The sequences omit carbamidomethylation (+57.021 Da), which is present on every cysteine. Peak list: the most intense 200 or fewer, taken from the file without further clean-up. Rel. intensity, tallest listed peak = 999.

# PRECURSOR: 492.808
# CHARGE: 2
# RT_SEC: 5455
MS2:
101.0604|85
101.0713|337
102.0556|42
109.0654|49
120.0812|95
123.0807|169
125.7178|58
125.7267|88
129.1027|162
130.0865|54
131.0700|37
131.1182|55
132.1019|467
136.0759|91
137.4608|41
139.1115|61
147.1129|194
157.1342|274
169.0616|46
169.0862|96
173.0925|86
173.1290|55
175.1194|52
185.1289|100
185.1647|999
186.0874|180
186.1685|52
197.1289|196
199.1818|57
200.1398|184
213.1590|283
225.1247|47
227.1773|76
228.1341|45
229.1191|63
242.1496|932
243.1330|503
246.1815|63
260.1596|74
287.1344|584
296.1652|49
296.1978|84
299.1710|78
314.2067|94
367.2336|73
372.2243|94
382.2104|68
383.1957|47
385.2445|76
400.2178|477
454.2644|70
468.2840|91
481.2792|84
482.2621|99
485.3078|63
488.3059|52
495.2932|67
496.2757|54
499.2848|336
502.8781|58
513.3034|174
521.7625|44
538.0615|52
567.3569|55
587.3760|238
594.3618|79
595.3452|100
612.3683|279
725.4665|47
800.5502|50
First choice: VITANILQL [99%]
Explained intensity: 59%
Bond coverage: 7 of 8
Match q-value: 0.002
Ions assigned:
mz,ion
185.16,a2
242.15,y2-H2O
287.13,internal TAN
243.13,y2-NH3
400.22,internal ITAN
132.10,y1
101.07,imm(Q)
499.28,b5
213.16,b2
612.37,b6
595.35,b6-NH3
482.26,b5-NH3
314.21,b3
481.28,b5-H2O
296.20,b3-H2O
594.36,b6-H2O
299.17,internal ANI
385.24,b4
260.16,y2
367.23,b4-H2O
186.17,a2 13C

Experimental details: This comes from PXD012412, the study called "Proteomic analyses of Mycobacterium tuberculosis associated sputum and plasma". Species listed for the study: Mycobacterium tuberculosis and Homo sapiens. The sample: extract: FASP tryptic digest. Digestion of the proteins employed trypsin. Spectra from Q Exactive, fragmentation method HCD.